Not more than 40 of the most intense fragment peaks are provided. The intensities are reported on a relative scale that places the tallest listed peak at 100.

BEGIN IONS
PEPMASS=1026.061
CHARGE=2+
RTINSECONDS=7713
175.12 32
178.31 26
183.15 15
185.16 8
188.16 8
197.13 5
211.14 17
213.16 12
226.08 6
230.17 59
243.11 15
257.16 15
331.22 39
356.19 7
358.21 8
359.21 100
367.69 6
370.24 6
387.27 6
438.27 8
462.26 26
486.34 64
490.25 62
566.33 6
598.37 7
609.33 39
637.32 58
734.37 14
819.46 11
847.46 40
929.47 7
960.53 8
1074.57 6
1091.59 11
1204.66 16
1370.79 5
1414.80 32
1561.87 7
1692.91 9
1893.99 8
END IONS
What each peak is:
175.12 y1
183.15 internal-PI-CO
185.16 internal-VL-CO
211.14 internal-PI
213.16 internal-VL
230.17 intact tag
243.11 internal-NQ
257.16 y2-NH3
331.22 a1
356.19 internal-INQ
358.21 internal-FPI
359.21 b1
370.24 y3-NH3
387.27 y3
438.27 internal-PIIN
462.26 a2
486.34 y4
490.25 b2
566.33 internal-PIINQ
609.33 a3
637.32 b3
734.37 b4
819.46 a5
847.46 b5
960.53 b6
1091.59 y9
1204.66 y10
1414.80 y12
1561.87 y13
1692.91 y14
Top hit: [TMT6plex]-EMFPIINQFTDVLVR [99%]
Modifications: a TMT 6/10/11-plex tag on the N-terminus | Monoisotopic mass: 2050.1124 Da | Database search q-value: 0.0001 | Measured neutral mass: 2050.107 Da | Stretches of unproven order: N7-D11, L13-V14

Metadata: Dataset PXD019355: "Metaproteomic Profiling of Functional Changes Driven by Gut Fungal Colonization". Species sampled: Mus musculus. Conditions of this sample: material: jejunal tissue. The sample was digested using trypsin. Fragmentation by HCD; spectra measured on Orbitrap Fusion Lumos.